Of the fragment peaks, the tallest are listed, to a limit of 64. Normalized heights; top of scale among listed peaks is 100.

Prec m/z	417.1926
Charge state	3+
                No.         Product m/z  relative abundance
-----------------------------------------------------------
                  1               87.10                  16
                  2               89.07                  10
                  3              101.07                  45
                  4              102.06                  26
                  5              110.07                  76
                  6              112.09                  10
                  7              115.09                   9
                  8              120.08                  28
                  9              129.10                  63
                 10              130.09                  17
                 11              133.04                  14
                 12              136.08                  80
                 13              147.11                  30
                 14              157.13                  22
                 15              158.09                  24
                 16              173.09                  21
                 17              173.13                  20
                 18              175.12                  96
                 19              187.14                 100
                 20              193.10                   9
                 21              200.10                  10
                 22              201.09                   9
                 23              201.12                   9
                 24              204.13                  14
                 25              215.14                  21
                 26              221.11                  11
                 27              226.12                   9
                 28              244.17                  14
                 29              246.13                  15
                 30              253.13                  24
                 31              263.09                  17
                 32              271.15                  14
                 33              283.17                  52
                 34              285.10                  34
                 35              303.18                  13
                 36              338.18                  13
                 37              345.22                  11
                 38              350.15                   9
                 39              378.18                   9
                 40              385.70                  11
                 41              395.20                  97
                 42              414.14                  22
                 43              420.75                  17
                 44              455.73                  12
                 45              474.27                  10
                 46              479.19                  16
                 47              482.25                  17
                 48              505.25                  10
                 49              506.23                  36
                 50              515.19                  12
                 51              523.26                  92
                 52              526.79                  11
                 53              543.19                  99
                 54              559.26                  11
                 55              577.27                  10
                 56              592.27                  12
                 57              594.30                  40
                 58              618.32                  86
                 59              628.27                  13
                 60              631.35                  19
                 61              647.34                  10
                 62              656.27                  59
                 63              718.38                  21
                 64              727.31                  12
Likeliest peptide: HM[Oxidation]EELAQGYR (confident)
Modifications: oxidation on M2; Molecular formula: C52H80N16O18S; Error: +0.2 ppm; Bonds covered: 8 of 9; Protein match: DNA-directed RNA polymerase III subunit RPC2 (POLR3B, Q9NW08); Observed mass: 1248.556 Da; Residues the ladder does not order: H1-M2
Marked peaks: 101.07 immonium Q | 102.06 immonium E | 110.07 immonium H | 112.09 immonium R-NH3 | 136.08 immonium Y | 158.09 y1-NH3 | 175.12 y1 | 200.10 internal AQ | 221.11 b2-CH4SO | 263.09 b4-H2O^2 | 285.10 b2 | 338.18 y2 | 350.15 b3-CH4SO | 378.18 y3-NH3 | 395.20 y3 | 414.14 b3 | 479.19 b4-CH4SO | 505.25 y4-H2O | 506.23 y4-NH3 | 515.19 a4 | 523.26 y4 | 543.19 b4 | 577.27 y5-NH3 | 592.27 b5-CH4SO | 594.30 y5 | 628.27 a5 | 656.27 b5 | 727.31 b6

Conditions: Sampled organism(s): Homo sapiens. MS/MS acquired on Q Exactive.